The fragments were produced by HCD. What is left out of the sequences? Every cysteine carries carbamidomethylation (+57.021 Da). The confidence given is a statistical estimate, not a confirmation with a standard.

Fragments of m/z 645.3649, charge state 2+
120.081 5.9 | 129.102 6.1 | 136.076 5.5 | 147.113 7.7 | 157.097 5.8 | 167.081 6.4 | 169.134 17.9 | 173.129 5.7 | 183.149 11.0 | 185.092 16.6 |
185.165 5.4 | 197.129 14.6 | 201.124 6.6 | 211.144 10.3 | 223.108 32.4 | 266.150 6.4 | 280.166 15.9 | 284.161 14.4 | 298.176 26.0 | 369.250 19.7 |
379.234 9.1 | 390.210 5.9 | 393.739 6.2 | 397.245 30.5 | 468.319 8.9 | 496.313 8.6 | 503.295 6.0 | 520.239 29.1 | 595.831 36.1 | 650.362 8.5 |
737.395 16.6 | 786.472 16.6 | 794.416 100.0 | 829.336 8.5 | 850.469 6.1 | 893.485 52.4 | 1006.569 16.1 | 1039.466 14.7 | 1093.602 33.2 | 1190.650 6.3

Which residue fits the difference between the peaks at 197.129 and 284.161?
The gap equals 87.032 and corresponds to serine (S), which has a residue mass of 87.032.

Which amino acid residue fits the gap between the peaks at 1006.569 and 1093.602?
The interval measures 87.033 and matches serine (S), residue mass 87.032.

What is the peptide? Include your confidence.
VPSLVGSFIRSQ
Est. probability: 99%

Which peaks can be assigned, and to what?
- y7, 794.42
- y8, 893.49
- y11++, 595.83
- y10, 1093.60
- b4, 397.25
- PSL internal, 298.18
- a4, 369.25
- a2, 169.13
- PS internal, 185.09
- y6, 737.40
- y9, 1006.57
- PSL-H2O internal, 280.17
- b2, 197.13
- b3, 284.16
- b4-H2O, 379.23
- a5, 468.32
- b5, 496.31
- y5, 650.36
- SL internal, 201.12
- PS-H2O internal, 167.08
- b3-H2O, 266.15
- y11, 1190.65
- VG-CO internal, 129.10
- y4, 503.30
- imm F, 120.08
- y3, 390.21
- VG internal, 157.10
- SL-CO internal, 173.13